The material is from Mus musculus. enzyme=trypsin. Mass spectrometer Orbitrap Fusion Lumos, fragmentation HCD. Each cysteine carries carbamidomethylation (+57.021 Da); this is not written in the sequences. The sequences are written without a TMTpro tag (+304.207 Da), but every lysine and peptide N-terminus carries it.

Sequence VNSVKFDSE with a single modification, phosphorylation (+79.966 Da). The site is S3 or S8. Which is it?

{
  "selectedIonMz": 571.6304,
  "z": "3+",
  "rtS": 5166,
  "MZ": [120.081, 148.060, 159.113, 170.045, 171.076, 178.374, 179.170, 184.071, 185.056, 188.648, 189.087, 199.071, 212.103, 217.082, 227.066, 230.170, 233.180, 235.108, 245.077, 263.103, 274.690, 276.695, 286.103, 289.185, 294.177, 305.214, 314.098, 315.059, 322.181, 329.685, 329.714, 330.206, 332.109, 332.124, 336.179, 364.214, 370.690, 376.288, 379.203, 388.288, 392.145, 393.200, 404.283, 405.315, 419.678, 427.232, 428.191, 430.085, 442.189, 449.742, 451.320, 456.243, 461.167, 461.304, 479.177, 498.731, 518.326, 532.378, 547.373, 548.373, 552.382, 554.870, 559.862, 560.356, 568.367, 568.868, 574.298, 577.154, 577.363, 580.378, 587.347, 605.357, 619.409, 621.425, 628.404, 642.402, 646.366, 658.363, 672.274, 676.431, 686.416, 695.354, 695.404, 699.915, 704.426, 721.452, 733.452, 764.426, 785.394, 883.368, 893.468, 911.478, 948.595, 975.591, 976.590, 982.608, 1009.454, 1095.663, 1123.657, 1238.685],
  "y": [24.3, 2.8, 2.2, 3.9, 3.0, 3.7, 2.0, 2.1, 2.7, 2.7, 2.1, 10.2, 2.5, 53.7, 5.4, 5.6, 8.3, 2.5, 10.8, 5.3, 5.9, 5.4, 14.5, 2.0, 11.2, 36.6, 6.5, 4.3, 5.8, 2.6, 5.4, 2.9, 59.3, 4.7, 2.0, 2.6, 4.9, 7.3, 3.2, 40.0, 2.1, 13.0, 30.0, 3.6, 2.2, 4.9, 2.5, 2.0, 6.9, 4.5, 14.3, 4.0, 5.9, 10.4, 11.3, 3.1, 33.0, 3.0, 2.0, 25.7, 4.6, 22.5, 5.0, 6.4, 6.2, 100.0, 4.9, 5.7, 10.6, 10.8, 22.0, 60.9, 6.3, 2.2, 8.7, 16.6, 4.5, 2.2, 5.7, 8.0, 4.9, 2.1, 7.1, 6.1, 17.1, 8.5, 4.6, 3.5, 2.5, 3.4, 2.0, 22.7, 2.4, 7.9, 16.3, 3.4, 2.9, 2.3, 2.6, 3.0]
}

When tested against b5 2+ at 568.868, b3 at 605.357 and b4 at 704.426, the placement at S8 holds and the placement at S3 does not. The site is S8: VNSVKFDS(ph)E.

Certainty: 0.99
Identified fragments: [(120.081, "Imm-F"), (148.060, "y1"), (217.082, "y2-H3PO4"), (235.108, "int FD-CO"), (263.103, "int FD"), (305.214, "cleaved tag"), (315.059, "y2"), (332.109, "y3-H3PO4"), (376.288, "a1"), (404.283, "b1"), (430.085, "y3"), (456.243, "y5-H3PO4 2+"), (479.177, "y4-H3PO4"), (518.326, "b2"), (532.378, "int VK"), (552.382, "int KF-CO"), (559.862, "b5-H2O 2+"), (560.356, "b5-NH3 2+"), (568.868, "b5 2+"), (577.154, "y4"), (577.363, "a3"), (580.378, "int KF"), (587.347, "b3-H2O"), (605.357, "b3"), (619.409, "int SVK"), (642.402, "b6 2+"), (676.431, "a4"), (686.416, "b4-H2O"), (695.404, "int KFD"), (699.915, "b7 2+"), (704.426, "b4"), (733.452, "int NSVK"), (911.478, "y5-H3PO4"), (1009.454, "y5")]